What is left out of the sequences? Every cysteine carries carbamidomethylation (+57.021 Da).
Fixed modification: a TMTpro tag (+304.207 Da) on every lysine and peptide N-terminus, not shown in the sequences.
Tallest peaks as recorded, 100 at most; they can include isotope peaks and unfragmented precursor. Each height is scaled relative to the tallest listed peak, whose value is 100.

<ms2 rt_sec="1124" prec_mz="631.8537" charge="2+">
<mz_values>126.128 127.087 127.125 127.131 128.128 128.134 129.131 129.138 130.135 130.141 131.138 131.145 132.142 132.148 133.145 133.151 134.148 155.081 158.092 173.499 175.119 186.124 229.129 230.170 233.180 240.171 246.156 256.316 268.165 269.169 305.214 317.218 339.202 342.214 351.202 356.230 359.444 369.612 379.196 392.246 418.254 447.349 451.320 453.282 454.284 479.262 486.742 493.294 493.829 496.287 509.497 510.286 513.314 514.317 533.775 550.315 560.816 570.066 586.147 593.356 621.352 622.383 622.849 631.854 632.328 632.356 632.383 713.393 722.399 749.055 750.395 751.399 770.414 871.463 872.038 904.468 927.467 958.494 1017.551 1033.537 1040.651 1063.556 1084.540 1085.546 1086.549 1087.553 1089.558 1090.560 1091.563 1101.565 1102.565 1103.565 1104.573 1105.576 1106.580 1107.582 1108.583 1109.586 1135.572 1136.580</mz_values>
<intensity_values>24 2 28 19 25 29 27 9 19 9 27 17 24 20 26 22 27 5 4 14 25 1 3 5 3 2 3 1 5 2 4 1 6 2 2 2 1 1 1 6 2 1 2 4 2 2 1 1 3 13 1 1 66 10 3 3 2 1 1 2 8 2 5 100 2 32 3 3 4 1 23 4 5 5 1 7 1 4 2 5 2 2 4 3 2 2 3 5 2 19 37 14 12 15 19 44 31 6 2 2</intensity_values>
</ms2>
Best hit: STGAEPGLAR
Probability correct: 99%
Not ruled out: n/a
Mods: only the fixed ones
Matched intensity: 69%
Bonds covered: 8 of 9
Stretches of unproven order: P6-G7
Explained peaks:
126.128,tag reporter
127.125,tag reporter
127.131,tag reporter
128.128,tag reporter
128.134,tag reporter
129.131,tag reporter
129.138,tag reporter
130.135,tag reporter
130.141,tag reporter
131.138,tag reporter
131.145,tag reporter
132.142,tag reporter
132.148,tag reporter
133.145,tag reporter
133.151,tag reporter
134.148,tag reporter
158.092,y1-NH3
175.119,y1
229.129,y2-NH3
246.156,y2
268.165,int PGL
269.169,int PGL iso1
305.214,whole tag
339.202,int PGLA
342.214,y3-NH3
392.246,b1
493.294,b2
496.287,y5-NH3
513.314,y5
514.317,y5 iso1
550.315,b3
593.356,a4
621.352,b4
622.849,precursor-H2O 2+
631.854,precursor 2+
632.356,precursor 2+ iso1
713.393,y7
722.399,a5
750.395,b5
751.399,b5 iso1
770.414,y8
871.463,y9
904.468,b7
1017.551,b8

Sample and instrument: The analysed material came from Rattus norvegicus. Digest: trypsin. Data were collected with HCD fragmentation on Orbitrap Fusion.